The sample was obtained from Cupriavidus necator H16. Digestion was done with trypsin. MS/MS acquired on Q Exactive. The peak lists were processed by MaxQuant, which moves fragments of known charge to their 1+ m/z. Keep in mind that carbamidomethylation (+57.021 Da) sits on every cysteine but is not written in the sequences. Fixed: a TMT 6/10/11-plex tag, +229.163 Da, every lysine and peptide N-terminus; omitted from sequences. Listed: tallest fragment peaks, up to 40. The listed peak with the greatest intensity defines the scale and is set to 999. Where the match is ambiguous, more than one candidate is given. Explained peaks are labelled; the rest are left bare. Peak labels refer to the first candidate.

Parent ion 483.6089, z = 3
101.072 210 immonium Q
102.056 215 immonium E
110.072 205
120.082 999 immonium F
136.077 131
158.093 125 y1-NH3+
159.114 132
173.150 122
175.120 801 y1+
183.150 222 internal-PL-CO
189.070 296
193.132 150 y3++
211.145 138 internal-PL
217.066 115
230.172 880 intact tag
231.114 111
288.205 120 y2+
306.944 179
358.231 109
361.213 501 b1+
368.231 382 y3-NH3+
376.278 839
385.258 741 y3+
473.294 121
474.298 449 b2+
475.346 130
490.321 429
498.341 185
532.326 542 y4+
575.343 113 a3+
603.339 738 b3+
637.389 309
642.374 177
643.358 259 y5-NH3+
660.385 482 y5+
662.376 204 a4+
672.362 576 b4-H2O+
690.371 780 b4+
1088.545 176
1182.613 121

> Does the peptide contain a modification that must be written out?
Nope.

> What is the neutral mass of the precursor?
It is 1447.805 Da, since (m/z − 1.00728) × 3 gives that value.

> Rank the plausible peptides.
{"MLESVQFPLR": "99%"}

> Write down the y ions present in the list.
y1, y2, y3, y4 and y5.

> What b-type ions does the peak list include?
b1, b2, b3 and b4.

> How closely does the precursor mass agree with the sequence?
The mass error is -0.8 ppm, as the calculated m/z is 483.6093.